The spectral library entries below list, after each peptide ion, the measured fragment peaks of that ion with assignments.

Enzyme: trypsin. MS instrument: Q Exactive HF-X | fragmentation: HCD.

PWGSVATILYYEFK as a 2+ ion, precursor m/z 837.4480
120.083 63 [immonium F]
125.073 50
129.104 17 [y1-H2O]
133.088 22
136.078 38 [immonium Y]
147.115 22 [y1]
159.094 25 [immonium W]
213.163 19
217.140 33
228.137 36
245.134 27
256.148 100 [a2]
284.143 94 [b2]
294.185 25 [y2]
299.175 39
300.922 33
341.164 33 [b3]
410.187 18 [b4-H2O]
412.261 15
428.199 29 [b4]
431.202 19
509.261 15 [b5-H2O]
586.294 26 [y4]
749.367 24 [y5]
765.433 15
862.447 35 [y6]
935.543 46
960.453 18
975.532 23 [y7]
1048.620 16
1059.512 16
1076.582 28 [y8]
1130.553 27
1147.616 55 [y9]
1163.649 29
1246.683 17 [y10]
1262.733 27
1333.713 15 [y11]
1390.738 68 [y12]
1446.840 19
Confidence: 99%

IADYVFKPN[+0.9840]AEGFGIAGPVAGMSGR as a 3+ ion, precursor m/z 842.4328
104.055 11 [immonium M]
120.082 32 [immonium F]
129.104 19
136.078 12 [immonium Y]
143.120 6
157.136 9 [a2]
169.136 10 [internal PV-CO]
185.131 13 [b2]
197.131 6 [internal PV]
246.094 35
276.174 11 [internal FK]
300.159 17 [b3]
300.937 7
378.171 6 [internal DYV]
387.705 24 [y8++]
409.159 8
413.176 6
416.216 6 [y9++]
435.230 10 [a4]
449.210 12 [internal ADYV]
463.227 9 [b4]
507.241 27 [y5]
562.295 13 [b5]
578.279 29 [y6]
677.354 6 [y7]
709.362 7 [b6]
745.363 8
774.402 56 [y8]
802.381 10
831.424 100 [y9]
902.463 87 [y10]
949.454 12
1015.548 6 [y11]
1030.556 9
1041.562 8
1060.088 26
1072.572 16 [y12]
1141.617 8
1306.649 8 [b12]
1510.743 13 [b14]
Confidence: 85%